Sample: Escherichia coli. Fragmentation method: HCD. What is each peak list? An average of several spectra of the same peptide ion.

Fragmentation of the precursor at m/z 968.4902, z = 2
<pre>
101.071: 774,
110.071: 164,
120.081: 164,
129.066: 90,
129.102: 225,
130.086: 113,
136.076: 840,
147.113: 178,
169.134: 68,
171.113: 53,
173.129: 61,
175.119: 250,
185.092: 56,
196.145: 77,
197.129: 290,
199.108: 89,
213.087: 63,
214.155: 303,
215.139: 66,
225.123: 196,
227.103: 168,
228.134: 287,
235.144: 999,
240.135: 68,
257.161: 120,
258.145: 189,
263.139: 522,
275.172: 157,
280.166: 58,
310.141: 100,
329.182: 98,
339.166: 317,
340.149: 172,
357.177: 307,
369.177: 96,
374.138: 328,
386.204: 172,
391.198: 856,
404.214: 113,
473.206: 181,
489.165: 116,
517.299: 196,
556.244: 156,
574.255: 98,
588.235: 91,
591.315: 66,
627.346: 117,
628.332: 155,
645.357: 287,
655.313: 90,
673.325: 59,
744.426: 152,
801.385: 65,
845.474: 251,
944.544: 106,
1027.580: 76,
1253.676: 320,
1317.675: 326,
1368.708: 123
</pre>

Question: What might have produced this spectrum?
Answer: {"YVQIDPEM(+15.99)VTVQLEQK": 0.99}

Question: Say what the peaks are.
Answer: 235.144: a2, 391.198: b3, 136.076: imm Y, 101.071: imm Q, 263.139: b2, 374.138: internal PEM(+15.99), 1317.675: y11, 1253.676: y11-CH4SO, 357.177: internal QID, 228.134: internal VQ, 645.357: y5, 845.474: y7, 129.102: y1-H2O, 517.299: y4, 258.145: y2-NH3, 473.206: internal PEM(+15.99)V, 147.113: y1, 386.204: y3-H2O, 227.103: internal PE, 275.172: y2, 628.332: y5-NH3, 744.426: y6, 1368.708: y12-CH4SO, 257.161: y2-H2O, 627.346: y5-H2O, 489.165: internal DPEM(+15.99), 130.086: y1-NH3, 404.214: y3, 944.544: y8, 329.182: internal TVQ, 574.255: internal PEM(+15.99)VT, 199.108: internal PE-CO, 1027.580: y9-CH4SO, 213.087: internal DP, 673.325: internal PEM(+15.99)VTV, 185.092: internal DP-CO

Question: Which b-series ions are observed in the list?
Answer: b2 and b3.

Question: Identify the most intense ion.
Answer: The peak at m/z 235.144 belongs to a2, i.e. the first 2 residues (YV), charge 1+, minus CO.

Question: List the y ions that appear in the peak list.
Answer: y1, y2, y3, y4, y5, y6, y7, y8 and y11.